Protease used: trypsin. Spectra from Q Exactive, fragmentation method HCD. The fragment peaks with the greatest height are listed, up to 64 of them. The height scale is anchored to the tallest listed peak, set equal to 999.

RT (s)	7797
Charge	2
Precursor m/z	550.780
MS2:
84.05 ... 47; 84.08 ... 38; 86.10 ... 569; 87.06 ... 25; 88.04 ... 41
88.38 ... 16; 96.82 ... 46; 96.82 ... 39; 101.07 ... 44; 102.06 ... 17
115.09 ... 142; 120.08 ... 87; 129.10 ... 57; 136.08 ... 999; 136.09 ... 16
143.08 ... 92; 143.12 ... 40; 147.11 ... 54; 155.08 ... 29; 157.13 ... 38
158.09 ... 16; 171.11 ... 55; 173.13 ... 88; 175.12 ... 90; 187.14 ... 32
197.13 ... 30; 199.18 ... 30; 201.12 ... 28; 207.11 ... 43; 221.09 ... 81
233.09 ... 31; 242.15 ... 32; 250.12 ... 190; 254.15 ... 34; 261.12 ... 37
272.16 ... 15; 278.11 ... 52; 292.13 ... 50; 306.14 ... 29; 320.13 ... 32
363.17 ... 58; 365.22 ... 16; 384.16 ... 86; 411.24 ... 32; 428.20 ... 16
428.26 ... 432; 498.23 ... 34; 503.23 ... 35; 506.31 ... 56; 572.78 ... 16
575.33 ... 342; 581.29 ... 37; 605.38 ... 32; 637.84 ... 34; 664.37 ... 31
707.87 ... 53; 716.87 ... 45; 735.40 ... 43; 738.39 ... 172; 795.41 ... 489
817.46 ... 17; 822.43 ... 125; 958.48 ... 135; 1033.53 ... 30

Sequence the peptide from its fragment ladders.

Precursor m/z 550.780 at 2+ works out to 1099.545 Da neutral mass.

y fragments, read from the C-terminus, starting with one water and one proton (19.018):
y1 175.12: +156.10 = R
y? 428.26: +253.14 = a gap, perhaps P + R
y? 575.33: +147.07 = F
y? 738.39: +163.06 = Y
y? 795.41: +57.02 = G
y? 958.48: +163.07 = Y
Final y -> MH+: 142.07 = tentatively A + A

The b series goes from the N-terminus, and its starting value is a proton (1.007):
b2 143.08: +142.07 = tentatively A + A
b3 306.14: +163.06 = Y
b4 363.17: +57.03 = G

Combined: [142.07]YGYF[253.14]R. These steps give only the mass of each gap.

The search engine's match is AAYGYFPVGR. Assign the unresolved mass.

- AA: calculated 142.074, observed 142.07
- PVG: calculated 253.143, observed 253.14
Total: 1099.545 Da calculated, 1099.545 Da from the precursor.

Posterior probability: 99%
Fragment matches: y1 175.12 | y4 428.26 | y5 575.33 | y6 738.39 | y7 795.41 | y8 958.48 | b2 143.08 | b3 306.14 | b4 363.17 | y1-NH3 158.09 | y4-NH3 411.24 | a2 115.09 | internal PV 197.13 | internal YG 221.09 | internal PVG 254.15 | internal AYG 292.13 | internal YGY 384.16 | imm(F) 120.08 | imm(Y) 136.08